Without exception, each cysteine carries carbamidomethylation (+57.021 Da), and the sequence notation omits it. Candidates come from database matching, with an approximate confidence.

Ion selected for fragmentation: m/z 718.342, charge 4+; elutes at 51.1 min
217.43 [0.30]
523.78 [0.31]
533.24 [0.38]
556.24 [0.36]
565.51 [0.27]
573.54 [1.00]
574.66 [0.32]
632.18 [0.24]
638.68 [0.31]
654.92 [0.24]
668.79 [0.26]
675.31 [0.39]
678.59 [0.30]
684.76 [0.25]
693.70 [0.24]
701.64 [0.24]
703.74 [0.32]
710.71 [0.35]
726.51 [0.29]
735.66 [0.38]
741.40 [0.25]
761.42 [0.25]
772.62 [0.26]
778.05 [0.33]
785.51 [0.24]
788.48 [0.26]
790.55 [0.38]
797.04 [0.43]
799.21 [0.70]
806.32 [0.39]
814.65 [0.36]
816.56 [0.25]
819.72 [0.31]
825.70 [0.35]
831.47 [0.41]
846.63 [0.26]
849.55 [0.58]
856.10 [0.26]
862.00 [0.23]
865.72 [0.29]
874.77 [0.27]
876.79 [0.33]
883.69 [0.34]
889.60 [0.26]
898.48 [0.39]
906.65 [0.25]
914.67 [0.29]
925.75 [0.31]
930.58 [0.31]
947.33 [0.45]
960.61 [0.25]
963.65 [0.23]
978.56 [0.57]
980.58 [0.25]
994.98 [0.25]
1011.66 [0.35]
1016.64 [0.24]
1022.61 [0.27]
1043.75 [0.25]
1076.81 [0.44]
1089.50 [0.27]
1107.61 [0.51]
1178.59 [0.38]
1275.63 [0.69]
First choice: PFGNTHNKYKM[Oxidation]NFPAEEEFPDLTK (90%)
Modified residues: oxidation on M11
Theoretical neutral mass: 2869.3381 Da
Intensity explained: 27%
Bonds covered: 8 of 23
Observed mass: 2869.339 Da
Peak assignments: 573.54 (y5), 849.55 (y7), 978.56 (y8), 1107.61 (y9), 1178.59 (y10), 1275.63 (y11), 906.65 (y15++), 785.51 (y19+++), 947.33 (b16++), 1011.66 (b17++), 960.61 (y8-H2O), 1089.50 (y9-H2O), 574.66 (y5 isotope)

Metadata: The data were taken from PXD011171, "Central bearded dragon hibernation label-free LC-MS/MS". The sample originates from Pogona vitticeps. Peptides were generated by digestion with trypsin. Analysis was carried out on Orbitrap Fusion Lumos. Expect fragment mass errors of up to 0.5 m/z.